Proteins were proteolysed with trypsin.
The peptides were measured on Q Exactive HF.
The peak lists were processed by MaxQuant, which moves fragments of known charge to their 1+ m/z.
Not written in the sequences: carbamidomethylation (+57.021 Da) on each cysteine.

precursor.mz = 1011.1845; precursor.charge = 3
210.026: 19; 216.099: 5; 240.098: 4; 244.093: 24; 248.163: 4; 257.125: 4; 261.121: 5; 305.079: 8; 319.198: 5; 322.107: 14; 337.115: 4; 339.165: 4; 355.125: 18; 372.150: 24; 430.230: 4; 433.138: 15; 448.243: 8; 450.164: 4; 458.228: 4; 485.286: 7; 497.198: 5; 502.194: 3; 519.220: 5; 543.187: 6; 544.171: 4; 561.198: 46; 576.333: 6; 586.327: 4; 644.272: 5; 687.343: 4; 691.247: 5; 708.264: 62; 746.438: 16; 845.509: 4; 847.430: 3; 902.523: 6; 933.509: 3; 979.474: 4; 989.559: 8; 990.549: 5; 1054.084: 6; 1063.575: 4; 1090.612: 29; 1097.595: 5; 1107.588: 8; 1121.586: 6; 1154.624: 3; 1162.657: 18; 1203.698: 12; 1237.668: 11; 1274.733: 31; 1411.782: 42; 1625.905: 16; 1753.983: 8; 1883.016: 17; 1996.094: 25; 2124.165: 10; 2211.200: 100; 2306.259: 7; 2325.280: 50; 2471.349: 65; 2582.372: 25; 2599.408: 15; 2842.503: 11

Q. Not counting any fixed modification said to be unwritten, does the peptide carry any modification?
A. Yes, as follows: acetylation on the N-terminus and oxidation on M1.

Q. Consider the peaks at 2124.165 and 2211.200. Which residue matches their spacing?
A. The match is serine (S): gap 87.035, residue mass 87.032.

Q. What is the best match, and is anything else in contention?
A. (ac)-M(ox)DQQFLSQLEQTLHAITSGVGLKEATK (very high)

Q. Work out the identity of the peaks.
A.
mz,ion
248.16,y2
319.20,y3
448.24,y4
576.33,y5
746.44,y7
845.51,y8
902.52,y9
989.56,y10
1090.61,y11
1203.70,y12
1274.73,y13
1411.78,y14
1625.91,y16
1753.98,y17
1883.02,y18
1996.09,y19
2124.17,y20
2211.20,y21
1162.66,y22^2
2471.35,y23
2599.41,y24
2842.50,y26
305.08,b2
433.14,b3
561.20,b4
708.26,b5
430.23,y4-18
933.51,y18-17^2
1054.08,y20-17^2
1097.60,y21-17^2
2306.26,y22-18
2582.37,y24-17
497.20,b4-64
543.19,b4-18
544.17,b4-17
644.27,b5-64
691.25,b5-17
216.10,int. SQ
244.09,int. DQ
257.13,int. QQ
372.15,int. DQQ
519.22,int. DQQF

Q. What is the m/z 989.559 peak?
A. For m/z 989.559, the assignment is y10: the last 10 residues (SGVGLKEATK), charge 1+.

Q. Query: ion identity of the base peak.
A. The ion observed at m/z 2211.200 is y21. It represents the last 21 residues (SQLEQTLHAITSGVGLKEATK), charge 1+.

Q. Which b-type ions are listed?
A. b2, b3, b4 and b5.

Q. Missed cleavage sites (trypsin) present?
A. It contains 1, located after K23.